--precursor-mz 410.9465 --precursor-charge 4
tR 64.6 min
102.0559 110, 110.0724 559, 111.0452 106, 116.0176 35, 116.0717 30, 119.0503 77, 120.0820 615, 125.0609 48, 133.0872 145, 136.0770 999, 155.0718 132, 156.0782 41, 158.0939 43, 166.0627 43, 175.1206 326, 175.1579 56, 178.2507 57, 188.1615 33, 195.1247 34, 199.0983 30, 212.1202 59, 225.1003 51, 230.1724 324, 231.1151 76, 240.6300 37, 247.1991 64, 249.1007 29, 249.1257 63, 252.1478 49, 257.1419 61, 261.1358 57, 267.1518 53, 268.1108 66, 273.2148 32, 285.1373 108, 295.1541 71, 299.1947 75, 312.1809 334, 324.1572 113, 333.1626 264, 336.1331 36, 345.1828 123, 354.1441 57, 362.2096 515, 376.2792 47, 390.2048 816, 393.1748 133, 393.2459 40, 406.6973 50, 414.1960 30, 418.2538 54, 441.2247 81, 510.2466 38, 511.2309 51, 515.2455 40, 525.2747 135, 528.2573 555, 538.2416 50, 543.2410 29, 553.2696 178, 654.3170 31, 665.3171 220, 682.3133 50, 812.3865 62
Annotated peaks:
y1: 175.1206
y2: 312.1809
y3: 441.2247
y4: 528.2573
y5: 665.3171
y5++: 333.1626
y6: 812.3865
y6++: 406.6973
b1: 390.2048
b2: 553.2696
b3: 682.3133
y1-NH3: 158.0939
y2-NH3: 295.1541
y4-H2O: 510.2466
y4-NH3: 511.2309
y5-H2O++: 324.1572
a1: 362.2096
a2: 525.2747
a3: 654.3170
internal HS: 225.1003
internal FH-CO: 257.1419
internal FH: 285.1373
internal HSE-H2O: 336.1331
internal HSE: 354.1441
immonium E: 102.0559
immonium H: 110.0724
immonium F: 120.0820
immonium Y: 136.0770
whole tag: 230.1724
Possible peptides:
#1 (tmt)-C(cam)YEFFHSEHR - 0.99
Molecular formula: C71[13C]4H102N19[15N]O20S
Precursor mass error: +10.0 ppm
Explained intensity: 77%
Cleavages seen: 9 of 9
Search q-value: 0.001
From protein: Molydopterin dinucleotide-binding region (Dhaf_1904, B8FQQ5)
Position in protein: 634-643

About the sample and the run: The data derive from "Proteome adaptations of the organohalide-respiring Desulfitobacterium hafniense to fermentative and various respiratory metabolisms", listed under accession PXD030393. The sample comes from Desulfitobacterium hafniense DCB-2. Recorded for this sample: strain: DCB-2; material: cells; extract: OFF-Gel peptide fraction; fraction: 08. Digestion was done with trypsin. The peptide ions were fragmented by HCD; the mass spectrometer was Orbitrap Fusion Lumos.